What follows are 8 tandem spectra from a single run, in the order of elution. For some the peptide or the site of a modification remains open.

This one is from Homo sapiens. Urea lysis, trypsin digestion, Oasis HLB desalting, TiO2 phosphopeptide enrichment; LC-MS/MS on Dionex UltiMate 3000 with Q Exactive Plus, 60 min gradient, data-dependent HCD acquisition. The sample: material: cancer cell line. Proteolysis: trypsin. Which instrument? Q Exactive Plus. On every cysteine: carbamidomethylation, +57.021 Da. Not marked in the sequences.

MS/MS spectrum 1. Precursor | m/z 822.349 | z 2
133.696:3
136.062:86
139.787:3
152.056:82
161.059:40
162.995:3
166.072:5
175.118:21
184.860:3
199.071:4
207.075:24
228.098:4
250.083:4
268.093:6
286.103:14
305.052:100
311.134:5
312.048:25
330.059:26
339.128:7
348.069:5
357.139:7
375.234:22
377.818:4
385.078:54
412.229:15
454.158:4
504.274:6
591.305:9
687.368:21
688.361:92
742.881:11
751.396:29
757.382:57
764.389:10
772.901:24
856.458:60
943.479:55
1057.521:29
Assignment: ESSANNSVS[Phospho]PSESLR (confidence 99%)
Ion assignments:
- 175.118: y1
- 199.071: b2-18
- 286.103: b3-18
- 357.139: b4-18
- 375.234: y3
- 504.274: y4
- 591.305: y5
- 688.361: y6
- 757.382: y7-98
- 943.479: y9-98
- 1057.521: y10-98

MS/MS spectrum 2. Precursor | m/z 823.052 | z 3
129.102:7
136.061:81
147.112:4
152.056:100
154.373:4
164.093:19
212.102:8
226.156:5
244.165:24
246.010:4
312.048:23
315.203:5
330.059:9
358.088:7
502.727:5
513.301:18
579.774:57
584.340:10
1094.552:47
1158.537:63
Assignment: VSKS[Phospho]PSPASTSTVPNM[Oxidation]TDAPTAPK (confidence 30%); VSKSPS[Phospho]PASTSTVPNM[Oxidation]TDAPTAPK (confidence 30%); VS[Phospho]KSPSPASTSTVPNM[Oxidation]TDAPTAPK (confidence 5%); VSKSPSPASTS[Phospho]TVPNM[Oxidation]TDAPTAPK (confidence 5%)
Too few site-determining ions to place the modification firmly.
Ion assignments for the first candidate:
- 129.102: y1-18
- 147.112: y1
- 226.156: y2-18
- 244.165: y2
- 315.203: b3
- 502.727: b10-18^2+
- 513.301: y5
- 579.774: y11^2+
- 584.340: y6
- 1158.537: y11

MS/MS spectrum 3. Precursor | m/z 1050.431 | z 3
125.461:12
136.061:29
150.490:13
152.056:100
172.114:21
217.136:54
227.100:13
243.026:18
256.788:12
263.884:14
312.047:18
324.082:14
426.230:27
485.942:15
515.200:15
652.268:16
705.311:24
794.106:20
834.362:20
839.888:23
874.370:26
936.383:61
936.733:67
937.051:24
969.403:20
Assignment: MLPSLQESMDGDEKELES[Phospho]SEEGGSAEER (confidence 20%); MLPSLQES[Phospho]MDGDEKELESSEEGGSAEER (confidence 15%); MLPS[Phospho]LQESMDGDEKELESSEEGGSAEER (confidence 15%); MLPSLQESMDGDEKELESS[Phospho]EEGGSAEER (confidence 10%)
Too few site-determining ions to place the modification firmly.
Ion assignments for the first candidate:
- 217.136: a2
- 705.311: y7
- 834.362: y8
- 874.370: y16-98^2+

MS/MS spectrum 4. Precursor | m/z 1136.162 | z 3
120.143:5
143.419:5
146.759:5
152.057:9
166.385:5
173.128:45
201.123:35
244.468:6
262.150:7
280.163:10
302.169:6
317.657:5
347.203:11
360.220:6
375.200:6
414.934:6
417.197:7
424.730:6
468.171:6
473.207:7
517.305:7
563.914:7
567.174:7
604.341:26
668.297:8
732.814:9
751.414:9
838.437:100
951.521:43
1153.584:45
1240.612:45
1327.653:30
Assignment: SLTDPS[Phospho]QESHTEAISDAETSSSDISFSGIATR (confidence 25%); SLTDPSQES[Phospho]HTEAISDAETSSSDISFSGIATR (confidence 25%); SLTDPSQESHTEAIS[Phospho]DAETSSSDISFSGIATR (confidence 20%); SLTDPSQESHT[Phospho]EAISDAETSSSDISFSGIATR (confidence 15%)
Too few site-determining ions to place the modification firmly.
Ion assignments for the first candidate:
- 173.128: a2
- 201.123: b2
- 302.169: b3
- 347.203: y3
- 417.197: b4
- 517.305: y5
- 604.341: y6
- 751.414: y7
- 838.437: y8
- 951.521: y9
- 1153.584: y11
- 1240.612: y12
- 1327.653: y13

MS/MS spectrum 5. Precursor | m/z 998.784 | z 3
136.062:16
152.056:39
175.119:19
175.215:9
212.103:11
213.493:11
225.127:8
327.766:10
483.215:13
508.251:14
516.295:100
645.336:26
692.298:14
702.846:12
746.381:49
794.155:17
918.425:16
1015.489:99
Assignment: TLNAEGTDALGPNVDGTSVS[Phospho]PGDTEPMIR (confidence 30%); TLNAEGTDALGPNVDGTS[Phospho]VSPGDTEPMIR (confidence 15%); T[Phospho]LNAEGTDALGPNVDGTSVSPGDTEPMIR (confidence 5%)
Too few site-determining ions to place the modification firmly.
Ion assignments for the first candidate:
- 175.119: y1
- 212.103: internal-PN
- 508.251: y9^2+
- 516.295: y4
- 645.336: y5
- 746.381: y6
- 918.425: y8
- 1015.489: y9

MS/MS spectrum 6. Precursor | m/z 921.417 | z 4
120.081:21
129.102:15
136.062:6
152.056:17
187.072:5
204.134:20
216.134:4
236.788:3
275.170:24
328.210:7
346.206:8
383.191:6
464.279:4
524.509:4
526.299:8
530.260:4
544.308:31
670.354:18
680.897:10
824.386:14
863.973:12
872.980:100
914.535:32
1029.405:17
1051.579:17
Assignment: EGITGPPADSSKPIGPDDAIDALSSDFTCGS[Phospho]PTAAGK (confidence 60%)
Ion assignments:
- 120.081: F immonium
- 129.102: y1-18
- 187.072: b2
- 204.134: y2
- 275.170: y3
- 346.206: y4
- 383.191: b4-18
- 526.299: y6-18
- 544.308: y6
- 670.354: y8-98
- 1029.405: y10

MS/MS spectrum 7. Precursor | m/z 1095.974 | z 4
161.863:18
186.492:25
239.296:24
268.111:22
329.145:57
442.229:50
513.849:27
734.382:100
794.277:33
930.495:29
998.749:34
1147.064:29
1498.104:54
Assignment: [Acetyl]-SAAGLLAPAPAQAGAPPAPEY[Phospho]YPEEDEELESAEDDERSCR (confidence 30%); [Acetyl]-SAAGLLAPAPAQAGAPPAPEYY[Phospho]PEEDEELESAEDDERSCR (confidence 25%)
Too few site-determining ions to place the modification firmly.
Ion assignments for the first candidate:
- 329.145: b4
- 442.229: b5
- 1498.104: y24^2+

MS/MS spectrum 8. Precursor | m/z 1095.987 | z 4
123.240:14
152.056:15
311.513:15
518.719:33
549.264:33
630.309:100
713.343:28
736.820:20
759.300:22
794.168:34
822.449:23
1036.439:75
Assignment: FATSLPHFPGCAGPTEDELSLPEGPS[Phospho]VPSSSLPQT[Phospho]PEQEK (confidence 15%); FATS[Phospho]LPHFPGCAGPTEDELSLPEGPSVPSSSLPQT[Phospho]PEQEK (confidence 10%); FATSLPHFPGCAGPTEDELS[Phospho]LPEGPSVPSSSLPQT[Phospho]PEQEK (confidence 10%); FAT[Phospho]SLPHFPGCAGPTEDELSLPEGPSVPSSSLPQT[Phospho]PEQEK (confidence 5%)
Too few site-determining ions to place the modification firmly.
Ion assignments for the first candidate:
- 518.719: y8^2+
- 630.309: y5
- 713.343: y6-98
- 1036.439: y8